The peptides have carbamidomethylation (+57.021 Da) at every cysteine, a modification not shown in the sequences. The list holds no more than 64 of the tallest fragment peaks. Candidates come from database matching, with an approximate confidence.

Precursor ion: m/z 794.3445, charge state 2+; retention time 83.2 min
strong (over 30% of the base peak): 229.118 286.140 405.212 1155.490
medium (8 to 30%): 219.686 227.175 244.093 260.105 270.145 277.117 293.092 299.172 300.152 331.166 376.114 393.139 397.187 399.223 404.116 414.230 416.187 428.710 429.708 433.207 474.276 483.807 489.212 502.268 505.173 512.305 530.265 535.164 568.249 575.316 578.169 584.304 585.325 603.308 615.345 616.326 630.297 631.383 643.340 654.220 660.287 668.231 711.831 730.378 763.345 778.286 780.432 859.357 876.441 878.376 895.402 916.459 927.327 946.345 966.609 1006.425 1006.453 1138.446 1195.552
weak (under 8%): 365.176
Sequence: DLGFPLSGFTCDQM
ID confidence: 99%
Other candidates: none
PTMs: only the fixed ones
Calculated monoisotopic mass: 1586.6745 Da
Precursor mass error: -0.0 ppm
Observed mass: 1586.674 Da
Specificity: one end was not made by the enzyme
Stretches of unproven order: D1-L2, G8-F9, T10-C11, D12-M14
Assigned peaks:
393.139	y3
654.220	y5
1155.490	y10
229.118	b2
286.140	b3
433.207	b4
530.265	b5
643.340	b6
730.378	b7
1195.552	b11
260.105	y2-H2O
376.114	y3-NH3
535.164	y4-H2O
927.327	y8-H2O
1138.446	y10-NH3
916.459	b9-H2O
405.212	a4
502.268	a5
505.173	internal TCDQ

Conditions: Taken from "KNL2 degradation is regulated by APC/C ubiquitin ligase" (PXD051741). Species of origin: Arabidopsis thaliana. The enzyme used for digestion was trypsin. The measurements were made on maXis.